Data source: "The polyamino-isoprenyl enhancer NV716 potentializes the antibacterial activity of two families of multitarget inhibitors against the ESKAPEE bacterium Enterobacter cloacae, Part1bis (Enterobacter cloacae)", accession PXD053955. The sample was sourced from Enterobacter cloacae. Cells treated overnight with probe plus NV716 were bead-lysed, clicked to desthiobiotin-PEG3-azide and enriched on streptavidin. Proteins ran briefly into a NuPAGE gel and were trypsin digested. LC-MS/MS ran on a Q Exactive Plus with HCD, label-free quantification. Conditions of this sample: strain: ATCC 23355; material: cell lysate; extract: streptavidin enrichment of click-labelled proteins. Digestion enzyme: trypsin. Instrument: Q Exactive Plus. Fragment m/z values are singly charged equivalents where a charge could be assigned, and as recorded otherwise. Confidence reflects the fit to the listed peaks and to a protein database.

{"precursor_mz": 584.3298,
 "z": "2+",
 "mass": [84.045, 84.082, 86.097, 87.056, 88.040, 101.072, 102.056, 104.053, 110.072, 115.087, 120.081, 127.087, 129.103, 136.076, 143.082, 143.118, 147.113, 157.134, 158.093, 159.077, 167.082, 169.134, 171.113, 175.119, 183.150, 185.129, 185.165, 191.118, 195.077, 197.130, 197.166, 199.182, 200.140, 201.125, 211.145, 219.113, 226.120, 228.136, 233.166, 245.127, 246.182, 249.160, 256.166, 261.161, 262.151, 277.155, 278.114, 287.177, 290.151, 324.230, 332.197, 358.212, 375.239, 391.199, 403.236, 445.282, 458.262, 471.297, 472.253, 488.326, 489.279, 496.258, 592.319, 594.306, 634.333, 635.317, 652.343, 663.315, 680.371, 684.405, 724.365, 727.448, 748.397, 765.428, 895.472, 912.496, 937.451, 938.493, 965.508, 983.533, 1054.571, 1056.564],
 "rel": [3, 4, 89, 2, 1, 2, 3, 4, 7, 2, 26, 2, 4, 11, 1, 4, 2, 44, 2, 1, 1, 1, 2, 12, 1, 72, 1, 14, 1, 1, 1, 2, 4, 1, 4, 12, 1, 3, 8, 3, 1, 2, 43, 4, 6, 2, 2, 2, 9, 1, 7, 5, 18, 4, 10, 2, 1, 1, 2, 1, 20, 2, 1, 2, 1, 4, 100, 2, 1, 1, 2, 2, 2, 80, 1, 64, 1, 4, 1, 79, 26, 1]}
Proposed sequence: LAAFIYNLSR
Confidence: 99%
Mods: none; Molecular formula: C55H86N14O14; Theoretical neutral mass: 1166.6448 Da; Explained intensity: 90%; Cleavages seen: 9 of 9; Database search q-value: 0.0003
Marked peaks: 86.097 [immonium L/I]; 87.056 [immonium N]; 115.087 [int AA-CO]; 120.081 [immonium F]; 136.076 [immonium Y]; 143.082 [int AA]; 157.134 [a2]; 158.093 [y1-NH3]; 175.119 [y1]; 185.129 [b2]; 191.118 [int AF-CO]; 200.140 [int NL-CO]; 201.125 [int LS]; 219.113 [int AF]; 228.136 [int NL]; 233.166 [int FI-CO]; 245.127 [y2-NH3]; 249.160 [int IY-CO]; 256.166 [b3]; 261.161 [int FI]; 262.151 [y2]; 277.155 [int IY]; 278.114 [int YN]; 290.151 [int AAF]; 332.197 [int AFI]; 358.212 [y3-NH3]; 375.239 [y3]; 391.199 [int IYN]; 403.236 [b4]; 472.253 [y4-NH3]; 489.279 [y4]; 634.333 [y5-H2O]; 635.317 [y5-NH3]; 652.343 [y5]; 748.397 [y6-NH3]; 765.428 [y6]; 895.472 [y7-NH3]; 912.496 [y7]; 983.533 [y8]; 1054.571 [y9]